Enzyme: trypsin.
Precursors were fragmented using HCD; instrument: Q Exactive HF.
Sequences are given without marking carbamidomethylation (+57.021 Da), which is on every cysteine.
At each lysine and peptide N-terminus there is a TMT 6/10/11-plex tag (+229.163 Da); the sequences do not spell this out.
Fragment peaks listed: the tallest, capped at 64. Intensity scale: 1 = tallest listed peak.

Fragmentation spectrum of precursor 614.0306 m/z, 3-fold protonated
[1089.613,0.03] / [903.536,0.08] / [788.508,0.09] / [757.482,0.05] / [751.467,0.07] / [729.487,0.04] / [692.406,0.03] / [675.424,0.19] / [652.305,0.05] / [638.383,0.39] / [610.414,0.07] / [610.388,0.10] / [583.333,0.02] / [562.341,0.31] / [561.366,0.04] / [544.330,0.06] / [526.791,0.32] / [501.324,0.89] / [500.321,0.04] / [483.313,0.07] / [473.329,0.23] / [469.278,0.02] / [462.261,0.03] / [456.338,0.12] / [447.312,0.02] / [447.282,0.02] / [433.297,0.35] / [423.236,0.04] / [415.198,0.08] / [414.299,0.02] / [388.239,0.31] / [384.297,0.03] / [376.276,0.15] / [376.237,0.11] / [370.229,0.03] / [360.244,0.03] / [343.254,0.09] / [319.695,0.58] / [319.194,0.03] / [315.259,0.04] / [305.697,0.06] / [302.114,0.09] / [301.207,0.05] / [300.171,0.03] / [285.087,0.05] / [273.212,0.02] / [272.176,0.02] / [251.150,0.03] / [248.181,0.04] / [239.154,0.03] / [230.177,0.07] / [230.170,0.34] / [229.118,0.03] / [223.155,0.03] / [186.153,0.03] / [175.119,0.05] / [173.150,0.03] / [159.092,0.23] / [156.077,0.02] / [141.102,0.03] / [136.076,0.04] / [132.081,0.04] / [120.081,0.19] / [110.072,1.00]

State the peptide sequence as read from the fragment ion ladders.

The neutral mass of the precursor (m/z 614.0306, 3+) is 1839.070 Da.

With water plus a proton (19.018) as the starting point, the y ladder from the C-terminus reads:
y1 376.276: +357.258 = K(+229.16)
y2 433.297: +57.021 = G
y3 562.341: +129.044 = E
y4 675.424: +113.083 = L/I
y5 788.508: +113.084 = L/I
y6 903.536: +115.028 = D
y7 1089.613: +186.077 = W
The last y ion falls 750.46 short of MH+, which corresponds to an unassigned stretch

b series, read from the N-terminus, starting from a proton (1.007):
b1 301.207: +300.200 = A with the terminal +229.16
b2 388.239: +87.032 = S
b3 501.324: +113.085 = L/I
b4 638.383: +137.059 = H
b5 751.467: +113.084 = L/I

With a calculated mass of 1839.066 Da, ASIHLWDLLEGK is the matched peptide. Note that the steps do not separate L from I.

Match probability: 99%
What each peak is: {"imm. H": 110.07, "b3": 501.32, "b4^2": 319.70, "b4": 638.38, "y2": 433.30, "whole tag": 230.17, "b7^2": 526.79, "b2": 388.24, "y3": 562.34, "a3": 473.33, "imm. W": 159.09, "y4": 675.42, "y1": 376.28, "b5^2": 376.24, "a4": 610.39, "int WD": 302.11, "y5": 788.51, "y6": 903.54, "int LWD": 415.20, "b5": 751.47, "b3-18": 483.31, "y3-18": 544.33, "b1": 301.21, "int IH": 251.15, "y7": 1089.61, "int IH-28": 223.16, "int DL": 229.12, "int LW": 300.17, "a2": 360.24, "b2-18": 370.23, "b8^2": 583.33, "int LW-28": 272.18, "b6^2": 469.28, "a1": 273.21}